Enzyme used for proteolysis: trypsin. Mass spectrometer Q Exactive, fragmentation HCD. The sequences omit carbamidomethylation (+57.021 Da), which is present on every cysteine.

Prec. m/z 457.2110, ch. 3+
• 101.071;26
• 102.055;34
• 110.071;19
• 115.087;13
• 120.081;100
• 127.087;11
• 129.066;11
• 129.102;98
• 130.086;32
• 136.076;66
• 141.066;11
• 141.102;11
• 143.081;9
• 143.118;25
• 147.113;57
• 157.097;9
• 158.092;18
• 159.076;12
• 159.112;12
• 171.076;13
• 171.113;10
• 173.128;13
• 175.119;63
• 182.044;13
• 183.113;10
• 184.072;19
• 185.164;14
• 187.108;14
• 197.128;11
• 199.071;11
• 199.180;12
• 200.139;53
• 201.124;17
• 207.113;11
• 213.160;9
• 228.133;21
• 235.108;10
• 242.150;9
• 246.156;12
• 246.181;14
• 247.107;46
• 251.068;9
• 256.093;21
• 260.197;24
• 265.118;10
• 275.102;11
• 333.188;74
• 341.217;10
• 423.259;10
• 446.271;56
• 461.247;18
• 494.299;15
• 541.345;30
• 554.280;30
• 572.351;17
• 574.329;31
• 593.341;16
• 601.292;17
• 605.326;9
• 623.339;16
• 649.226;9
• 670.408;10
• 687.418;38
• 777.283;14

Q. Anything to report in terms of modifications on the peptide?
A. Yes, this peptide carries oxidation on M2.

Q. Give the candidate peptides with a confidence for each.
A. DM[+15.9949]DRDQFLSAR
Assignment confidence: 99%

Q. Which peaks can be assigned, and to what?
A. immonium Q 101.07, immonium F 120.08, y1-NH3 158.09, y1 175.12, b2-CH4SO 199.07, y2 246.16, y3 333.19, y4 446.27, y9^2 554.28, y5 593.34, b5 649.23, b6 777.28